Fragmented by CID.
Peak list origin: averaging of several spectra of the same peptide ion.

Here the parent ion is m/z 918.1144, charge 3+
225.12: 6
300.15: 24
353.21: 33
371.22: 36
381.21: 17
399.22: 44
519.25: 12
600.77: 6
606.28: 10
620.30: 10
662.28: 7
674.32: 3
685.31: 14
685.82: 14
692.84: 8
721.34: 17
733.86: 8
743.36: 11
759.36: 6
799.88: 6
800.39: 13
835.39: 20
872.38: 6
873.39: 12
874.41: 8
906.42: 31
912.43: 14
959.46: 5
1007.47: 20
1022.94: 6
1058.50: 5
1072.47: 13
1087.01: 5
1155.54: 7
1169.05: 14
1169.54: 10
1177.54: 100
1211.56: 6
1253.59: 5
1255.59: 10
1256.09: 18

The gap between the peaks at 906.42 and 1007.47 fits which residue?
The observed gap, 101.05, agrees with the residue mass of threonine (T), 101.05.

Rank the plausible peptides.
- ELGVPIVM[Oxidation]HDYLTGGFTANTTLSHY | near certain

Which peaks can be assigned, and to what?
519.25 is y(4), 620.30 is y(5), 721.34 is y(6), 835.39 is y(7), 906.42 is y(8), 1007.47 is y(9), 1211.56 is y(11), 606.28 is y(11)^2+, 685.31 is y(13)^2+, 1022.94 is y(18)^2+, 1072.47 is y(19)^2+, 1177.54 is y(21)^2+, 1255.59 is y(23)^2+, 300.15 is b(3), 399.22 is b(4), 799.88 is b(15)^2+, 959.46 is b(18)^2+, 872.38 is y(16)-17^2+, 1169.05 is y(21)-17^2+, 225.12 is b(2)-18, 381.21 is b(4)-18, 733.86 is b(13)-18^2+, 1058.50 is b(20)-17^2+, 371.22 is a(4), 912.43 is parent-17^3+, 685.82 is y(13)^2+ M+1, 1169.54 is y(21)-17^2+ M+1, 1256.09 is y(23)^2+ M+1

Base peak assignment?
m/z 1177.54, ion y(21)^2+, the last 21 residues (PIVMHDYLTGGFTANTTLSHY), charge 2+.

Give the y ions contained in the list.
y4, y5, y6, y7, y8, y9, y11, y13, y18, y19, y21 and y23.

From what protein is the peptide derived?
Ribulose bisphosphate carboxylase large chain (rbcL, P00874), residues 259 to 283.

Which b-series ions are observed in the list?
b3, b4, b15 and b18.